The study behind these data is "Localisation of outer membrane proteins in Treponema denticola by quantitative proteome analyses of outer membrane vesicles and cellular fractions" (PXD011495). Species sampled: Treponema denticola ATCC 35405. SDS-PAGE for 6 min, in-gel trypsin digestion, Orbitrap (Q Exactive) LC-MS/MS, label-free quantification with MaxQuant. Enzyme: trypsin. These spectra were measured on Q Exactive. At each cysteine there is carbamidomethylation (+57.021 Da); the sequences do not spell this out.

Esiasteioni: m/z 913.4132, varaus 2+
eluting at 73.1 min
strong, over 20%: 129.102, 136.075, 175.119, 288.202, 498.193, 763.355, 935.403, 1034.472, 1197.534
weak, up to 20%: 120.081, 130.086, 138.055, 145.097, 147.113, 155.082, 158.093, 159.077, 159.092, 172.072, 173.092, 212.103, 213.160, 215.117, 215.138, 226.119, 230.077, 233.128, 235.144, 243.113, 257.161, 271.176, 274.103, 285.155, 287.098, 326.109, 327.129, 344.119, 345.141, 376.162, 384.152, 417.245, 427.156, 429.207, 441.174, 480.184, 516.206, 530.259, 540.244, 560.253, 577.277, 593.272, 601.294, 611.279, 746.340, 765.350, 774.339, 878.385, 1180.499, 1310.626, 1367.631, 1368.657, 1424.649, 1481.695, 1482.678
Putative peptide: ATGN(+0.98)GGGIYVGDWCELR
Confidence: 99%
Alternative assignments: none in contention
Modified residues: deamidation on N4
Calculated monoisotopic mass: 1824.8101 Da
Precursor error: +1.0 ppm
Intensity explained: 75%
Backbone bonds with an ion: 14 of 16
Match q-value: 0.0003
Taxon: Treponema denticola
Observed mass: 1824.812 Da
Order taken from the database: A1-T2, G3-N4
Identified fragments: imm. Y 136.075, a2+ 145.097, b2-H2O+ 155.082, y1-NH3+ 158.093, internal TG 159.077, imm. W 159.092, internal GGG 172.072, b2+ 173.092, y1+ 175.119, b3-H2O+ 212.103, internal GN(+0.98)G 230.077, y2-NH3+ 271.176, internal TGN(+0.98) 274.103, internal GGGI 285.155, internal GN(+0.98)GG 287.098, y2+ 288.202, b4-H2O+ 327.129, b4+ 345.141, b5-H2O+ 384.152, y3+ 417.245, b6-H2O+ 441.174, b7-H2O+ 498.193, b7+ 516.206, y4-NH3+ 560.253, y4+ 577.277, b8-H2O+ 611.279, y5+ 763.355, b9-H2O+ 774.339, y6+ 878.385, y7+ 935.403, y8+ 1034.472, y9-NH3+ 1180.499, y9+ 1197.534, y10+ 1310.626, y11+ 1367.631, y12+ 1424.649, y13+ 1481.695